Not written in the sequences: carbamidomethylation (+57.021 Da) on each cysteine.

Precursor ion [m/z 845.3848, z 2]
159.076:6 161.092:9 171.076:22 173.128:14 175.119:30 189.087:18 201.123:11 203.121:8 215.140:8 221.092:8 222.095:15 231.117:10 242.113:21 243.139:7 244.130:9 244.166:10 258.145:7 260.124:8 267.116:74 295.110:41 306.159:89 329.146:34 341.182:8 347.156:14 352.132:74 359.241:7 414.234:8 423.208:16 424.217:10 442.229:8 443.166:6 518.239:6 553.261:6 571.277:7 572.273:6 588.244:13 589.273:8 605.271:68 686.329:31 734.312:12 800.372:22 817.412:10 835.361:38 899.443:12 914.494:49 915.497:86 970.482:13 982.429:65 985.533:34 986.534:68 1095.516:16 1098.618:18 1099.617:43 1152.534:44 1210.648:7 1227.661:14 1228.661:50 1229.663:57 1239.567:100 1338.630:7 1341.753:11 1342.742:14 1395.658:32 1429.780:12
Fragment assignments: 175.119 (y1 +R), 306.159 (y2 +M), 605.271 (y5 +PSD), 734.312 (y6 +E), 835.361 (y7 +T), 982.429 (y8 +F), 1095.516 (y9 +L), 1152.534 (y10 +G), 1239.567 (y11 +S), 1338.630 (y12 +V), 1395.658 (y13 +G), 295.110 (b2 +MY), 352.132 (b3 +G), 588.244 (y5-NH3), 267.116 (a2), 221.092 (YG internal), 244.130 (GVS internal), 258.145 (SGL internal)
ID: MYGVSGLFTEPSDMR [firm, 99%]
Modifications: none
Calculated monoisotopic mass: 1688.7538 Da
Mass error: +0.7 ppm
Bonds covered: 11 of 14
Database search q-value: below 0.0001
Organism: Cupriavidus metallidurans
Another precursor seems to contribute: AAPDGYTIGISTVSTMAVNPACNPK (3+, m/z 845.75): 244.166 (y2), 518.239 (y4), 589.273 (y5), 686.329 (y6), 800.372 (y7), 899.443 (y8), 970.482 (y9)

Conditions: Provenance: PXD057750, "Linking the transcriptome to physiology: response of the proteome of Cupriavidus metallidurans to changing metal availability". The sample was prepared from Cupriavidus metallidurans CH34. The sample: medium: Tris-buffered mineral salt medium with sodium gluconate. Proteins were cut into peptides with trypsin. Tandem mass spectra were obtained on Orbitrap Exploris 480 by means of HCD fragmentation.